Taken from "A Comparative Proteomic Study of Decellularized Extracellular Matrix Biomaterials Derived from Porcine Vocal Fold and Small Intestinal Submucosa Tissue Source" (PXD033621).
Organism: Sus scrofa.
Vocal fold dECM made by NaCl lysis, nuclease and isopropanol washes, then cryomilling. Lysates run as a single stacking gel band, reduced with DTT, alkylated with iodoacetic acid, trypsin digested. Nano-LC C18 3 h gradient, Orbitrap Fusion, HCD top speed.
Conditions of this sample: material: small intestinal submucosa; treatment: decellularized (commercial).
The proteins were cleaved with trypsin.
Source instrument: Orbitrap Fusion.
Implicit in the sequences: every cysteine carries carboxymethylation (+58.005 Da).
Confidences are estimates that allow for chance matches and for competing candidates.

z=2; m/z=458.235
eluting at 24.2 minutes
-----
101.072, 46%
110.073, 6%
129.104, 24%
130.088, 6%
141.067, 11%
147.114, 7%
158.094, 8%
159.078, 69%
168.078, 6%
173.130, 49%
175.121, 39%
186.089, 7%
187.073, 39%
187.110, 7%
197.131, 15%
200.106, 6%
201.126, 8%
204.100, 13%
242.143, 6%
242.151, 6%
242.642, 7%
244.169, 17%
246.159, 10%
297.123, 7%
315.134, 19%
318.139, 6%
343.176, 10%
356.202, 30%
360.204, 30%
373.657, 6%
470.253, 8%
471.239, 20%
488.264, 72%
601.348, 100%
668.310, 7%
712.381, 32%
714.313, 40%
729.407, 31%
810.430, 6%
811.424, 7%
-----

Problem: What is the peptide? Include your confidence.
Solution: DAQLQNAR
Assignment confidence: 99%

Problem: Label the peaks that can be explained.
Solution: 101.072 -> Q immonium, 158.094 -> y1-NH3, 159.078 -> a2, 175.121 -> y1, 186.089 -> internal NA, 187.073 -> b2, 200.106 -> internal AQ, 242.151 -> internal QL, 246.159 -> y2, 297.123 -> b3-H2O, 315.134 -> b3, 343.176 -> y3-NH3, 360.204 -> y3, 470.253 -> y4-H2O, 471.239 -> y4-NH3, 488.264 -> y4, 601.348 -> y5, 712.381 -> y6-NH3, 729.407 -> y6

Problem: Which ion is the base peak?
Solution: Peak m/z 601.348 -> y5: the last 5 residues (LQNAR), charge 1+.

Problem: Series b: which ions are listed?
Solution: b2 and b3.

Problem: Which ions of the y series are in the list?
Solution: y1, y2, y3, y4, y5 and y6.

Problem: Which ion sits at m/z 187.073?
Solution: m/z 187.073 corresponds to b2, i.e. the first 2 residues (DA), charge 1+.